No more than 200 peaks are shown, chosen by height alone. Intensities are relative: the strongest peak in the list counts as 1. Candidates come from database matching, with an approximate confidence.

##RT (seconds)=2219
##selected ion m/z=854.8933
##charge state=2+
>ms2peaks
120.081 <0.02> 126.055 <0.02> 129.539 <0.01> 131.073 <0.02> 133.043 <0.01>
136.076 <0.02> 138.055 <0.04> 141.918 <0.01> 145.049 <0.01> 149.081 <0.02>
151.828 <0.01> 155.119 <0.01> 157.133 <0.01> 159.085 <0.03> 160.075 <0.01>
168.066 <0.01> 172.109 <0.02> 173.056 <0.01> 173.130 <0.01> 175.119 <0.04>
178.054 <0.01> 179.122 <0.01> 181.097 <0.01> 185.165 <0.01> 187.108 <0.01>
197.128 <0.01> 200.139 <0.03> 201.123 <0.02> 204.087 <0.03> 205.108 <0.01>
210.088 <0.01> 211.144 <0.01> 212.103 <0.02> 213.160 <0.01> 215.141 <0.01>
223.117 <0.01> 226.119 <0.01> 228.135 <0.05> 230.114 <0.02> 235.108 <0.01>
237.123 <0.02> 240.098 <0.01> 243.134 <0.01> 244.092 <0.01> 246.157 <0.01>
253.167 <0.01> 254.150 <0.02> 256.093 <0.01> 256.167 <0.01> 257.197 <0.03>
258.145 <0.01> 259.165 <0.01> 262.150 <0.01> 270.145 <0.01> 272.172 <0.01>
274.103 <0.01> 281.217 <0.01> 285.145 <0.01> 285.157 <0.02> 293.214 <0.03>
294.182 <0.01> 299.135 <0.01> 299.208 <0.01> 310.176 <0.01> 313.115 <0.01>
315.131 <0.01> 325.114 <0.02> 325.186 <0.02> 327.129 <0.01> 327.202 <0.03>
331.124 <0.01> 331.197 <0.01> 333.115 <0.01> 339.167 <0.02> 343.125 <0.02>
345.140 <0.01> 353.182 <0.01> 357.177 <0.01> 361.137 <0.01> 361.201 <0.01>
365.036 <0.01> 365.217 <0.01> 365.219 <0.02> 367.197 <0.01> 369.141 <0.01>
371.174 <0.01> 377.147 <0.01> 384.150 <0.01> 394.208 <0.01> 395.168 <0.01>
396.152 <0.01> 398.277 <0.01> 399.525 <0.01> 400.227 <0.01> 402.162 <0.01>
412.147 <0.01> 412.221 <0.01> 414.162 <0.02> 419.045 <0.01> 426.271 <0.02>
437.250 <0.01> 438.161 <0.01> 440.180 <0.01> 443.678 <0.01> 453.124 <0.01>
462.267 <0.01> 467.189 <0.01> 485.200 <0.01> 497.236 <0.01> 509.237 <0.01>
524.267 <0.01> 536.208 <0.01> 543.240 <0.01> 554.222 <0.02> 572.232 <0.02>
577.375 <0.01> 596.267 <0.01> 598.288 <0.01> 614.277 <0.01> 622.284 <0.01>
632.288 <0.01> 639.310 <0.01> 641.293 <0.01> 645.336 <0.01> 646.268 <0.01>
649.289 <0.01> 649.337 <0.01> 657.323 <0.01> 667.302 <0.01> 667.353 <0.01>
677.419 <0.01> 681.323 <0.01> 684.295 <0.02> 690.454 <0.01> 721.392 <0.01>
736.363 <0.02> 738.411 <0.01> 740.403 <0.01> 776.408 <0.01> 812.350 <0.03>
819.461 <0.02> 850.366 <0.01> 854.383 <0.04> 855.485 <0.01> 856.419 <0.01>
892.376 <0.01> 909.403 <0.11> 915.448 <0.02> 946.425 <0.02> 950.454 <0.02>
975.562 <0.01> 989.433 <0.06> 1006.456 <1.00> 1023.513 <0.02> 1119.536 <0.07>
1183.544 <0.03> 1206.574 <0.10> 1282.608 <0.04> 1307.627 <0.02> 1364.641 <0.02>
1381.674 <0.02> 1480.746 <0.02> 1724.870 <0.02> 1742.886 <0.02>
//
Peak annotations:
133.04: imm C(cam)
136.08: imm Y
173.06: internal DG
173.13: internal SL-28
175.12: y1
201.12: internal SL
211.14: internal LP
212.10: b3-18
226.12: internal PGA
230.11: b3
256.09: internal ASD-18
274.10: internal ASD
327.13: b4-18
331.12: internal ASDG
345.14: b4
361.14: internal SDGT
361.20: y2
365.22: internal LPPG
384.15: b5-18
402.16: b5
485.20: b6-18
524.27: y3
572.23: b7-18
646.27: internal PPGAC[Carbamidomethyl]Y
684.30: y4
812.35: y6
892.38: y7-17
909.40: y7
989.43: y8-17
1006.46: y8
1119.54: y9
1206.57: y10
1307.63: y11
1364.64: y12
Candidates, best first:
1) AASDGTSLPPGAC[Carbamidomethyl]YWR: 99%
Chemical formula: C74H109N21O24S
Calculated monoisotopic mass: 1707.7675 Da
Error: +2.7 ppm
Intensity explained: 52%
Backbone bonds with an ion: 12 of 15
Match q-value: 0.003
From protein: SMP-30/Gluconolactonase/LRE-like region domain-containing protein (LOC112281902, A0A2K1KQD2)
Location: 24-39
Measured neutral mass: 1707.772 Da

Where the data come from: Sample conditions: organism: Physcomitrella patens. Digestion was done with trypsin. Run on Q Exactive.